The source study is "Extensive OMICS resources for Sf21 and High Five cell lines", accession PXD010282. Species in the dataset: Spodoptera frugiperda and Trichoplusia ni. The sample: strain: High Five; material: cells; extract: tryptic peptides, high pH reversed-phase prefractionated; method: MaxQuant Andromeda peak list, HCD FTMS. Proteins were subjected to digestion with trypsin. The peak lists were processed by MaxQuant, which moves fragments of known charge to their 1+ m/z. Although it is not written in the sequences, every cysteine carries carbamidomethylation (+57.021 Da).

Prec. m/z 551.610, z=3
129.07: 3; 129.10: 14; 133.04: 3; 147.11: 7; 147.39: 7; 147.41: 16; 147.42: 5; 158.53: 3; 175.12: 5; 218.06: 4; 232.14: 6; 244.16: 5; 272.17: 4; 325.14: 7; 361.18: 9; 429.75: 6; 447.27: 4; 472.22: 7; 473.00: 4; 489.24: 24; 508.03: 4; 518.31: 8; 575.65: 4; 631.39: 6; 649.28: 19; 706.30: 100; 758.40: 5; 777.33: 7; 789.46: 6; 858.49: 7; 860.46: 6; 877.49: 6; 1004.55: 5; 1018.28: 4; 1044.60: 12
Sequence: APVHIITGSAGCQEGR
Reliability: 99%
Alternatives: none in contention
Mods: only the fixed ones; Chemical formula: C68H113N23O23S; Theoretical neutral mass: 1651.8100 Da; Explained intensity: 69%; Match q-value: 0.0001; Measured neutral mass: 1651.808 Da
What each peak is: y6 706.30 | y4 489.24 | y5 649.28 | y3 361.18 | b5 518.31 | b9-18 858.49 | y7 777.33 | y4-17 472.22 | y5^2 325.14 | b8 789.46 | b6 631.39 | y2 232.14 | b9-18^2 429.75 | b11 1004.55 | y1 175.12 | int. GC 218.06 | int. PVHI 447.27 | int. AG 129.07 | immonium C(cam) 133.04